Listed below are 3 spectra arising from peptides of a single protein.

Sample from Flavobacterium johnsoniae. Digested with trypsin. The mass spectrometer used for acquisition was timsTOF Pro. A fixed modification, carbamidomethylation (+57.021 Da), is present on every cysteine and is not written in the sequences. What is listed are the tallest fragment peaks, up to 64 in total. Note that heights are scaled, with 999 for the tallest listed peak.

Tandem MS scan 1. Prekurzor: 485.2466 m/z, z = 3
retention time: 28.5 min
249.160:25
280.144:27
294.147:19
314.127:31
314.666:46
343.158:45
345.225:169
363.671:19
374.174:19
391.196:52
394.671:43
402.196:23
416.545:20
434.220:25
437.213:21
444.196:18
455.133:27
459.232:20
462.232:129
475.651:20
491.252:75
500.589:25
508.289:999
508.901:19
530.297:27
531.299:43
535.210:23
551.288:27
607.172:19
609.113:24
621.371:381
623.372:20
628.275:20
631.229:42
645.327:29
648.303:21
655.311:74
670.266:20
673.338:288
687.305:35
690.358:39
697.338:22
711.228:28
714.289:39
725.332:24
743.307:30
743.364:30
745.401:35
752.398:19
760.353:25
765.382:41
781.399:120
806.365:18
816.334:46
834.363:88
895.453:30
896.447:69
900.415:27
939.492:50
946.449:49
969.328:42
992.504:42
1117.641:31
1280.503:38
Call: FKDAPNCLYLGR
Chance of being right: 0.99
Fragment annotation: 280.144 = b(5)^2+; 345.225 = y(3); 374.174 = b(3)-17; 391.196 = b(3); 462.232 = b(4); 491.252 = y(4)-17; 508.289 = y(4); 621.371 = y(5); 645.327 = y(11)-17^2+; 655.311 = b(6)-18; 673.338 = b(6); 781.399 = y(6); 816.334 = b(7)-17; 895.453 = y(7); 946.449 = b(8); 992.504 = y(8)

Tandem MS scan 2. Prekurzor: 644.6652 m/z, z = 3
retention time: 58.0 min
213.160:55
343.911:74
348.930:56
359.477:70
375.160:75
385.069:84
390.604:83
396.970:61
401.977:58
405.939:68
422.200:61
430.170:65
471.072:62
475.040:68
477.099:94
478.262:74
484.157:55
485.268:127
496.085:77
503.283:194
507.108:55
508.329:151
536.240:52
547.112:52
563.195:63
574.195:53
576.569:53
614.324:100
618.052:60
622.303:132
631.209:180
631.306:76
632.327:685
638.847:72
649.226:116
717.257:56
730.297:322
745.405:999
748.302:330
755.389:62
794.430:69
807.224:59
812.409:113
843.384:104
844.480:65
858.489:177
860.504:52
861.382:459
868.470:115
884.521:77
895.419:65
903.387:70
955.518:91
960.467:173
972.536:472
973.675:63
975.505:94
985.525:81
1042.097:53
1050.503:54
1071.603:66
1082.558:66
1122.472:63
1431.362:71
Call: SDTDTEVLVNLIEEVQK
Chance of being right: 0.99
Fragment annotation: 213.160 = int VL; 478.262 = y(8)-17^2+; 485.268 = y(4)-18; 503.283 = y(4); 614.324 = y(5)-18; 631.209 = b(6)-18; 632.327 = y(5); 649.226 = b(6); 730.297 = b(7)-18; 745.405 = y(6); 748.302 = b(7); 843.384 = b(8)-18; 858.489 = y(7); 861.382 = b(8); 955.518 = y(8)-17; 960.467 = b(9); 972.536 = y(8); 1071.603 = y(9)

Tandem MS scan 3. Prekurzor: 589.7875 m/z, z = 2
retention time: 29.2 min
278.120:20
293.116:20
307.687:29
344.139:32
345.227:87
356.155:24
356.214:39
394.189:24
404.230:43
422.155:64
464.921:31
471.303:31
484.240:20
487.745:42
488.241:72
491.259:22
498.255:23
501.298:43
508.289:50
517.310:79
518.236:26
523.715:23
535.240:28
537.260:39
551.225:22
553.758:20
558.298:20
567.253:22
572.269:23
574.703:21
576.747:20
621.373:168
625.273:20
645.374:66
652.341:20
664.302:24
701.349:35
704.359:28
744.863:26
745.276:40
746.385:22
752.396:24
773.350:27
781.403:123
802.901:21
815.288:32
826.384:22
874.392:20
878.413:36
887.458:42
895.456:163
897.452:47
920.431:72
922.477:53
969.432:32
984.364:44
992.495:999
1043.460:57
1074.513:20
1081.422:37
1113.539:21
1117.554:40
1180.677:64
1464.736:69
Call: DAPNCLYLGR
Chance of being right: 0.99
Fragment annotation: 345.227 = y(3); 488.241 = y(8)-17^2+; 491.259 = y(4)-17; 508.289 = y(4); 621.373 = y(5); 781.403 = y(6); 878.413 = y(7)-17; 895.456 = y(7); 992.495 = y(8)
Probably co-isolated: YEELQITAGR, charge 2, m/z 590.30; its peaks: 293.116 = b(2); 422.155 = b(3); 517.310 = y(5); 535.240 = b(4); 645.374 = y(6)

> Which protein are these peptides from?
Glutamine--fructose-6-phosphate aminotransferase [isomerizing] (glmS, A0A1M5R4V5).

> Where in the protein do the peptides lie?
SDTDTEVLVNLIEEVQK (124-140), FKDAPNCLYLGR (469-480), DAPNCLYLGR (471-480).

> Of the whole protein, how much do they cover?
Residues covered: 29; residues in the protein: 616; coverage: 5%.